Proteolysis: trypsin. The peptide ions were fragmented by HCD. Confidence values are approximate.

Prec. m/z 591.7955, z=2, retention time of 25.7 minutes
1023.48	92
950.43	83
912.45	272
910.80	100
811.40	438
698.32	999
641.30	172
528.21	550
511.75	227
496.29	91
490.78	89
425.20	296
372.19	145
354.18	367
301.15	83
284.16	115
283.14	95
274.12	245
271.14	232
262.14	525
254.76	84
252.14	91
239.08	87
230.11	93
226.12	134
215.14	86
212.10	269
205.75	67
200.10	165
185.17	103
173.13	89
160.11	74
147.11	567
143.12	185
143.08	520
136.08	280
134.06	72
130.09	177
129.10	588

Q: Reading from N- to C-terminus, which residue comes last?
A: K = lysine.

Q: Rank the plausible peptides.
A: AAQTIGICYDK
Conf.: confident
Other candidates: none in contention

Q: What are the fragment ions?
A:
mz,ion
129.10,y1-H2O
130.09,y1-NH3
136.08,immonium Y
143.08,b2
147.11,y1
200.10,internal-AQ
212.10,internal-QT-H2O
215.14,internal-TI
230.11,internal-QT
262.14,y2
271.14,b3
274.12,internal-GIC
283.14,internal-AQT-H2O
301.15,internal-AQT
354.18,b4-H2O
372.19,b4
425.20,y3
511.75,y9-H2O^2+
528.21,y4
641.30,y5
698.32,y6
811.40,y7
912.45,y8
1023.48,y9-NH3

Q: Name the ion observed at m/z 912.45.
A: At m/z 912.45: y8, corresponding to the last 8 residues (TIGICYDK), charge 1+.

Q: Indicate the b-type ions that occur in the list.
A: b2, b3 and b4.

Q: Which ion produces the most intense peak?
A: For m/z 698.32, the assignment is y6: the last 6 residues (GICYDK), charge 1+.

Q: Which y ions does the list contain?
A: y1, y2, y3, y4, y5, y6, y7 and y8.